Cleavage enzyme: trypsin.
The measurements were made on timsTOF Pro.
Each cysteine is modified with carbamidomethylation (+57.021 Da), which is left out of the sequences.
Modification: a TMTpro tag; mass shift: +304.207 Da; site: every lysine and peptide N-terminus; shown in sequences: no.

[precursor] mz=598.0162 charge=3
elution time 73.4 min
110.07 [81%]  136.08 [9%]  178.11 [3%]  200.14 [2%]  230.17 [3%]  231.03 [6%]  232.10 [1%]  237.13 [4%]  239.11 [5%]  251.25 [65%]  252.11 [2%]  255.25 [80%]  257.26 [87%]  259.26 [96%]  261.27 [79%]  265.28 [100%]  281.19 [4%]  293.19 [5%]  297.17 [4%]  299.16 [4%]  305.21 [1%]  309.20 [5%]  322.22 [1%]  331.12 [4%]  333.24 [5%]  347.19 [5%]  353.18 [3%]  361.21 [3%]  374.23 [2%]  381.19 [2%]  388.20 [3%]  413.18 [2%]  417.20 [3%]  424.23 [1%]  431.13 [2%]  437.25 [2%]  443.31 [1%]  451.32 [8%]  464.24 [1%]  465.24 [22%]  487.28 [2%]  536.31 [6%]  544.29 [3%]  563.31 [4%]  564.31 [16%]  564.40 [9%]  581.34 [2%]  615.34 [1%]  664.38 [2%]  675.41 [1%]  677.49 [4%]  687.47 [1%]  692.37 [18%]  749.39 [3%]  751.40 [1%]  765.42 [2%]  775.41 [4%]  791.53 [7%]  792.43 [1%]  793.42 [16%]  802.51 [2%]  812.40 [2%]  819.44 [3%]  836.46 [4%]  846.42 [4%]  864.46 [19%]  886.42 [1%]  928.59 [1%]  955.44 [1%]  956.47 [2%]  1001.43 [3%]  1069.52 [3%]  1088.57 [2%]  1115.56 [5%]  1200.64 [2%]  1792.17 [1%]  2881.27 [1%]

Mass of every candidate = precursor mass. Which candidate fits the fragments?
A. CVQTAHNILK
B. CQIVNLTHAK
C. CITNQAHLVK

Answer: A, CVQTAHNILK.

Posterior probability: 0.99
Interpreted peaks: 451.32 = y1, 564.40 = y2, 677.49 = y3, 791.53 = y4, 928.59 = y5, 465.24 = b1, 564.31 = b2, 692.37 = b3, 793.42 = b4, 864.46 = b5, 1115.56 = b7, 775.41 = b4-H2O, 437.25 = a1, 536.31 = a2, 664.38 = a3, 836.46 = a5, 110.07 = H immonium, 305.21 = tag ion